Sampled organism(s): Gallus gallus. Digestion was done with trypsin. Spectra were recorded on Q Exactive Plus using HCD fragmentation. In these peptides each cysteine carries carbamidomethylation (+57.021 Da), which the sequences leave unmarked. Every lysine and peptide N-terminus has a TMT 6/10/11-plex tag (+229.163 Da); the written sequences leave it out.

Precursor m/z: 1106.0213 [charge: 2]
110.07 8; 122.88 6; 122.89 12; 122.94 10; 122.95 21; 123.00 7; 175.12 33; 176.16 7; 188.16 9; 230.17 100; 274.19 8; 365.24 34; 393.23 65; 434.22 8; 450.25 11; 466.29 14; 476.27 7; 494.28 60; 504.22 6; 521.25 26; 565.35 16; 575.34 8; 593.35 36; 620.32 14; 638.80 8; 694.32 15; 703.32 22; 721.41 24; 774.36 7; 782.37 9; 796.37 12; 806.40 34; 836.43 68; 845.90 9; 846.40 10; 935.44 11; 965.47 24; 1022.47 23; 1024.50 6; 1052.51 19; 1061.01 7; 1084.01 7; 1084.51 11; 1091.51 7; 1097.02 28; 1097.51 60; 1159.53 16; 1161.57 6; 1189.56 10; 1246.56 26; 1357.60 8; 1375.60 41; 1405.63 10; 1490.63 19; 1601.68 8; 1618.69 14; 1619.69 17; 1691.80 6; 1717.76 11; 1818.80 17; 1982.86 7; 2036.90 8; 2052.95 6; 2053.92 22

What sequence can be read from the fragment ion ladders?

The 2+ precursor ion, m/z 1106.0213, has neutral mass 2210.028 Da.

y series, C-terminal end first, starting from the mass of water plus a proton (19.018):
y1 175.12: +156.10 = R
y2 274.19: +99.07 = V
y3 434.22: +160.03 = C(+57.02)
y4 521.25: +87.03 = S
y5 620.32: +99.07 = V
y6 806.40: +186.08 = W
y7 935.44: +129.04 = E
y8 1022.47: +87.03 = S
y9 1159.53: +137.06 = H
y10 1246.56: +87.03 = S
y11 1375.60: +129.04 = E
y12 1490.63: +115.03 = D
y13 1618.69: +128.06 = Q
y14 1717.76: +99.07 = V
y15 1818.80: +101.04 = T
Subtracting the last y ion from MH+: 392.24 = Y with the terminal +229.16

b ions, from the N-terminus, starting at a proton (1.007):
b1 393.23: +392.22 = Y with the terminal +229.16
b2 494.28: +101.05 = T
b3 593.35: +99.07 = V
b4 721.41: +128.06 = Q
b5 836.43: +115.02 = D
b6 965.47: +129.04 = E
b7 1052.51: +87.04 = S
b8 1189.56: +137.05 = H
b10 1405.63: +216.07 = a mass that would fit D + T, or E + S

The peptide matched here is YTVQDESHSEWVSCVR; its mass is calculated as 2210.027 Da.

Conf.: 99%
Fragment matches: imm. H (110.07), y(1) (175.12), cleaved tag (230.17), y(2) (274.19), a(1) (365.24), b(1) (393.23), y(3) (434.22), a(2) (466.29), b(2)-H2O (476.27), b(2) (494.28), y(4)-NH3 (504.22), y(4) (521.25), a(3) (565.35), b(3)-H2O (575.34), b(3) (593.35), y(5) (620.32), b(9)²⁺ (638.80), b(10)-H2O²⁺ (694.32), b(10)²⁺ (703.32), b(4) (721.41), b(11)²⁺ (796.37), y(6) (806.40), b(5) (836.43), b(12)²⁺ (845.90), b(12)²⁺+i (846.40), y(7) (935.44), b(6) (965.47), y(8) (1022.47), b(7) (1052.51), precursor-H2O²⁺ (1097.02), precursor-NH3²⁺ (1097.51), y(9) (1159.53), a(8) (1161.57), b(8) (1189.56), y(10) (1246.56), y(11)-H2O (1357.60), y(11) (1375.60), b(10) (1405.63), y(12) (1490.63), y(13) (1618.69), y(13)+i (1619.69), y(14) (1717.76), y(15) (1818.80)